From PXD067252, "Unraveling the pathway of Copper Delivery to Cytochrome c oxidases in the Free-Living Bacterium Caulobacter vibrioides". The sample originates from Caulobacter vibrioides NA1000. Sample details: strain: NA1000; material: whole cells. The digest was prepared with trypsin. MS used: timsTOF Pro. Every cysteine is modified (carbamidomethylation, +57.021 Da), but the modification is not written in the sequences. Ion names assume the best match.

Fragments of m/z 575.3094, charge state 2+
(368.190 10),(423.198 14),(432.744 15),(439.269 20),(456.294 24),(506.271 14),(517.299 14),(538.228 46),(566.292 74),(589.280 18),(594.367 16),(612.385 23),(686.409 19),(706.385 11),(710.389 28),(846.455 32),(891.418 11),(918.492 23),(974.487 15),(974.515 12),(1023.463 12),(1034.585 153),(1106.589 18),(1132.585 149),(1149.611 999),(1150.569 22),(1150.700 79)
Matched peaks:
- 456.294: y4
- 612.385: y5 +R
- 432.744: y7^2+ +HD
- 1034.585: y9 +VA
- 423.198: b4
- 538.228: b5 +D
- 439.269: y4-17
- 710.389: y6-17
- 918.492: y8-17
- 1149.611: p
Best hit: DVAHDRPALR (prob. 99%)
Precursor mass error: -0.7 ppm; Bonds covered: 5 of 9; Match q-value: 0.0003; From protein: protein O-GlcNAc transferase (CCNA_00118, A0A0H3C4I9); Protein positions: 696-705; Taxon: Caulobacter vibrioides